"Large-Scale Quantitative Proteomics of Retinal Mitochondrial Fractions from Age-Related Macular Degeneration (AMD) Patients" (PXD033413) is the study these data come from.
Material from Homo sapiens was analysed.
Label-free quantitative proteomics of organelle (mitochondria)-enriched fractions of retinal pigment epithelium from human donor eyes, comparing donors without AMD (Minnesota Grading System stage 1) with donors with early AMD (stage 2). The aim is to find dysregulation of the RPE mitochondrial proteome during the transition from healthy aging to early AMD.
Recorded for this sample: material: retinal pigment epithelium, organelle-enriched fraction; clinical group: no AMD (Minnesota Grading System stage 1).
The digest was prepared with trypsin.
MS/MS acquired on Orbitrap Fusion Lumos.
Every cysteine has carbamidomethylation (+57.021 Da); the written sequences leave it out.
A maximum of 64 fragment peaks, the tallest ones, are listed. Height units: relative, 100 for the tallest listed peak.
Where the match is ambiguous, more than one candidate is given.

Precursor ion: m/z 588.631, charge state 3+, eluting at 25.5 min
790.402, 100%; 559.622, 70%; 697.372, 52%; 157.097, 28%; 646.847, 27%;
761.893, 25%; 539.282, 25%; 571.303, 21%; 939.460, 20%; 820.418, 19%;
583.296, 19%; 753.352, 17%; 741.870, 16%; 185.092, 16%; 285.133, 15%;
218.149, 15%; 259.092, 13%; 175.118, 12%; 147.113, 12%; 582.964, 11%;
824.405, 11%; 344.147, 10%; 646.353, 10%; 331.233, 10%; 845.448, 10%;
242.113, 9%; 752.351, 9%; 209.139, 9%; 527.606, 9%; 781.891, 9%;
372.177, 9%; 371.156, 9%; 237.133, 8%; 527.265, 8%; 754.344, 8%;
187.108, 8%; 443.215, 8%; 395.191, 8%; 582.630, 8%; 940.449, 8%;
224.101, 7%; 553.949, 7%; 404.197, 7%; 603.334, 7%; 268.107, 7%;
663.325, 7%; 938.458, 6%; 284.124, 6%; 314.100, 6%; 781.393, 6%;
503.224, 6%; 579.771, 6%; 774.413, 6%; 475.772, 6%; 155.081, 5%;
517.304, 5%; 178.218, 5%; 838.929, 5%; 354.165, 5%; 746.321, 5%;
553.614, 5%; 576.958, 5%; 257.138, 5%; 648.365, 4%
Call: SPGETSKPRPFAGGGYR 0.99
Elemental formula: C77H118N24O24
Theoretical neutral mass: 1762.8751 Da
Backbone bonds with an ion: 9 of 16
Observed mass: 1762.871 Da
Labelled peaks:
155.081,int PG
157.097,a2
175.118,y1
185.092,b2
224.101,b3-H2O
242.113,b3
284.124,int PGE
371.156,b4
404.197,y8-NH3 2+
539.282,y10 2+
559.622,y16 3+
582.630,precursor-H2O 3+
582.964,precursor-H2O 3+ iso1
583.296,precursor-H2O 3+ iso2
603.334,y11 2+
646.847,y12 2+
697.372,y13 2+
761.893,y14 2+
781.393,y15-H2O 2+
781.891,y15-NH3 2+
790.402,y15 2+
824.405,y8
838.929,y16 2+